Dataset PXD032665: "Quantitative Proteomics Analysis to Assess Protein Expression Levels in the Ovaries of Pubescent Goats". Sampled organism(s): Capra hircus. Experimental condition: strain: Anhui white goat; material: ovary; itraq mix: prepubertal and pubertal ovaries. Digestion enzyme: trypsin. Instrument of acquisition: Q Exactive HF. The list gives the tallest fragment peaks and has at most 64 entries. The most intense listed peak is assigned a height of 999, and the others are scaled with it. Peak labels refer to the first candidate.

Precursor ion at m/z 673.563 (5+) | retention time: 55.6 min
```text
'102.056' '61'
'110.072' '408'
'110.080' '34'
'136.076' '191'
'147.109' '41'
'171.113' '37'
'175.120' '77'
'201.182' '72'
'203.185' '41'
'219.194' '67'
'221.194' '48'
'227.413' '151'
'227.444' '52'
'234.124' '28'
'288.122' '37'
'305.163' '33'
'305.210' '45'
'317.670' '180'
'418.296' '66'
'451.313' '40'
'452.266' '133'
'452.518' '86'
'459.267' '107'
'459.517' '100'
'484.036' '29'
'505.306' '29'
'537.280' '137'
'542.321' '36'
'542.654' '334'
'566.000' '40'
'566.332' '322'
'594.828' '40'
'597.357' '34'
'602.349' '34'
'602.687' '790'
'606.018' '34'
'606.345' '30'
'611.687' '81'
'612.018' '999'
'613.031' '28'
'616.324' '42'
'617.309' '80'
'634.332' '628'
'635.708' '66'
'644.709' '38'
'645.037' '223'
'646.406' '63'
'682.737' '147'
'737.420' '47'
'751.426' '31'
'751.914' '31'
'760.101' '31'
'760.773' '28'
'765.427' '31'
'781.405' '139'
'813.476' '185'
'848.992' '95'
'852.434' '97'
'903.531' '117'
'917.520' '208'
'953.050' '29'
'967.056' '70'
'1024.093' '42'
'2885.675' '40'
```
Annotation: 175.120 -> y1; 537.280 -> y4; 634.332 -> y5; 317.670 -> y5(2+); 781.405 -> y6; 852.434 -> y7; 418.296 -> b1; 646.406 -> b3; 813.476 -> b8(2+); 542.654 -> b8(3+); 848.992 -> b9(2+); 566.332 -> b9(3+); 917.520 -> b10(2+); 612.018 -> b10(3+); 967.056 -> b11(2+); 645.037 -> b11(3+); 682.737 -> b12(3+); 305.163 -> y2-NH3; 616.324 -> y5-H2O; 617.309 -> y5-NH3; 102.056 -> imm. E; 110.072 -> imm. H; 136.076 -> imm. Y; 305.210 -> cleaved tag
Matches:
1. (itraq8)-LLDK(itraq8)FREDAHVLYSSEAFPTNFR | firm
Mods: an iTRAQ 8-plex tag on the N-terminus and an iTRAQ 8-plex tag on K4 | Elemental formula: C140[13C]14H235N39[15N]2O43 | Calculated monoisotopic mass: 3362.7873 Da | Intensity explained: 63% | Backbone bonds with an ion: 12 of 22 | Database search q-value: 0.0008 | Protein's organism: Capra hircus